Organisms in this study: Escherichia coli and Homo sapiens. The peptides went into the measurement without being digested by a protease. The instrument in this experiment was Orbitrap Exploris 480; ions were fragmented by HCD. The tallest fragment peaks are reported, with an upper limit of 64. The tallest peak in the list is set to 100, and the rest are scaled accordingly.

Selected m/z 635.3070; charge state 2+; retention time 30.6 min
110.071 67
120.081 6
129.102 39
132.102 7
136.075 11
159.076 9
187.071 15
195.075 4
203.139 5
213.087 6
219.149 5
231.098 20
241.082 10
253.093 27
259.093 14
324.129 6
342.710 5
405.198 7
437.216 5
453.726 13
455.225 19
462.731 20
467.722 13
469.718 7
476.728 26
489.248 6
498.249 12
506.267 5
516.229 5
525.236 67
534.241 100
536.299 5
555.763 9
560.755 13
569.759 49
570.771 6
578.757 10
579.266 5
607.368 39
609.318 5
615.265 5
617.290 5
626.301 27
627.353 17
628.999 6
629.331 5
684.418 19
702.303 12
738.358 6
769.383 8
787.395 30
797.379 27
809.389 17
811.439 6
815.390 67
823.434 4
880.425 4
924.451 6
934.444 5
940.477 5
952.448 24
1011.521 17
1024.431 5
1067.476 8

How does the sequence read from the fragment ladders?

Neutral precursor mass: 1268.599 Da, from m/z 635.3070 at charge 2+.

y ions in order from the C-terminus, measured from water plus a proton (19.018):
y1 132.102: +113.084 = L/I
y2 203.139: +71.037 = A
y4 455.225: +252.086 = possibly D + H
y 811.439: +356.214 = unidentified residues
y 940.477: +129.038 = E
y 1011.521: +71.044 = A
From the last y ion up to MH+: 258.09 = perhaps E + E

b series, read from the N-terminus, beginning at a proton (1.007):
b2 259.093: +258.086 = perhaps E + E
b 702.303: +443.210 = unidentified residues
b 815.390: +113.087 = L/I
b 952.448: +137.058 = H
b 1067.476: +115.028 = D
Gap between the last b ion and the whole peptide (MH+, less water): 184.12 = possibly A + L/I

From b 702.303, y 811.439 and the neutral mass: 243.13 = possibly D + K, or R + S

Reading, N- to C-terminus: (258.086 Da)AE(243.13 Da)LHDAL (unresolved stretches are given as masses). L is written for L/I.

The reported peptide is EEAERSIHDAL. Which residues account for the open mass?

Gap 258.086 -> EE (258.085)
Gap 243.13 -> RS (243.133)
Whole peptide: calculated 1268.600 Da, measured 1268.599.

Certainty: 0.99
Annotation:
- y1, 132.102
- y2, 203.139
- y4, 455.225
- y7, 811.439
- y8, 940.477
- y9, 1011.521
- y9(2+), 506.267
- b2, 259.093
- b6, 702.303
- b7, 815.390
- b8, 952.448
- b8(2+), 476.728
- b9, 1067.476
- b9(2+), 534.241
- b10(2+), 569.759
- y4-18, 437.216
- b2-18, 241.082
- b7-18, 797.379
- b8-18, 934.444
- b8-18(2+), 467.722
- b9-18(2+), 525.236
- b10-18(2+), 560.755
- a2, 231.098
- a7, 787.395
- a8, 924.451
- prec-18(2+), 626.301
- int DA-28, 159.076
- int DA, 187.071
- int HD, 253.093
- int HDA, 324.129
- imm(H), 110.071